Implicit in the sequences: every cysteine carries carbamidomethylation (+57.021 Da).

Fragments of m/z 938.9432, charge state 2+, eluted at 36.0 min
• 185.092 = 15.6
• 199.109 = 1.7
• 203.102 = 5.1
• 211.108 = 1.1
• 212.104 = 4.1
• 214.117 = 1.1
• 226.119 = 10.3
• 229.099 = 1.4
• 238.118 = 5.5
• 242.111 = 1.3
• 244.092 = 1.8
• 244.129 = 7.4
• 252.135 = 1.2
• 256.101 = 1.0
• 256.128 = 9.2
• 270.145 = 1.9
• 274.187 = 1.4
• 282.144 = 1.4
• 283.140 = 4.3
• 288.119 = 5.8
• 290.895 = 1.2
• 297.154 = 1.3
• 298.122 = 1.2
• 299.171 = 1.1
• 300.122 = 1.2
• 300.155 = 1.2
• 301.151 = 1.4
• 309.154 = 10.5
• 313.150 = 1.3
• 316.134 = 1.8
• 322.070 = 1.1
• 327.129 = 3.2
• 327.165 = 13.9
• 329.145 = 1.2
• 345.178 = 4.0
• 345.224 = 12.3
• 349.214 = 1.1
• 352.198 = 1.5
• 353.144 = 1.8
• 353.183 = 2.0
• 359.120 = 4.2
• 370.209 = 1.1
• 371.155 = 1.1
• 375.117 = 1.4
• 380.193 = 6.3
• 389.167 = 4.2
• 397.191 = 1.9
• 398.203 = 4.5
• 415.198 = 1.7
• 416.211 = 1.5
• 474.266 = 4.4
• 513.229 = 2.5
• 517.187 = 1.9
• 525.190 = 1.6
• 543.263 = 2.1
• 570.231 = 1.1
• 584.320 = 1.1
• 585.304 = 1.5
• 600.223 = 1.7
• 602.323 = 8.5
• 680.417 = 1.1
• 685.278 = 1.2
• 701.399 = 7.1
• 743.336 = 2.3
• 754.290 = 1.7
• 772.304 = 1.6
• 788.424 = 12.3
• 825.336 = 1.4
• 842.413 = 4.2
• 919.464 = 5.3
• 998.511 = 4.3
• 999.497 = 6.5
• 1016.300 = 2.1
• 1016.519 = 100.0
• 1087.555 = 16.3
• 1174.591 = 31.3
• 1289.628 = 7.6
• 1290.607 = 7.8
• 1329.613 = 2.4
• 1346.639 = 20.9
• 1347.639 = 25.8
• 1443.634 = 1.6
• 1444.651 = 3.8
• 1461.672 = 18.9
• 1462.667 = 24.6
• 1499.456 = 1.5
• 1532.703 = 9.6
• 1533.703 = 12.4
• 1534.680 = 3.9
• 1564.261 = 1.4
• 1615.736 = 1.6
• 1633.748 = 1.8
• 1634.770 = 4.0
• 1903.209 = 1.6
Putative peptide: AATTADGDSAPMSVQEAVR (0.99)
PTMs: none; Explained intensity: 83%; Bonds covered: 15 of 18; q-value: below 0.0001; From protein: AAA+ ATPase domain-containing protein (LMXM_13_1520, E9APH6); Measured neutral mass: 1875.872 Da; Order taken from the database: A1-T3, V18-R19
Marked peaks:
274.187	y2 +VR
345.224	y3 +A
474.266	y4 +E
602.323	y5 +Q
701.399	y6 +V
788.424	y7 +S
919.464	y8 +M
1016.519	y9 +P
1087.555	y10 +A
1174.591	y11 +S
1289.628	y12 +D
1346.639	y13 +G
1461.672	y14 +D
1532.703	y15 +A
1633.748	y16 +T
244.129	b3 +AAT
345.178	b4 +T
416.211	b5 +A
584.320	y5-H2O
585.304	y5-NH3
998.511	y9-H2O
999.497	y9-NH3
1329.613	y13-NH3
1443.634	y14-H2O
1444.651	y14-NH3
1615.736	y16-H2O
226.119	b3-H2O
327.165	b4-H2O
398.203	b5-H2O
513.229	b6-H2O
685.278	b8-H2O
772.304	b9-H2O
185.092	internal TT-H2O
203.102	internal TT
229.099	internal PM
238.118	internal SAP-H2O
244.092	internal ADG
256.128	internal SAP
282.144	internal EAV-H2O
288.119	internal TAD
298.122	internal PMS-H2O
300.155	internal EAV
316.134	internal PMS
329.145	internal QEA
359.120	internal ADGD
371.155	internal DSAP
375.117	internal DGDS
389.167	internal TTAD
415.198	internal PMSV
543.263	internal PMSVQ
1347.639	y13 isotope
1462.667	y14 isotope
1533.703	y15 isotope

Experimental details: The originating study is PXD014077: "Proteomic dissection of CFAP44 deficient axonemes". The sample originates from Leishmania mexicana MHOM/GT/2001/U1103. The proteins underwent trypsin digestion. The fragmentation method was HCD, and the measurements were made on Q Exactive.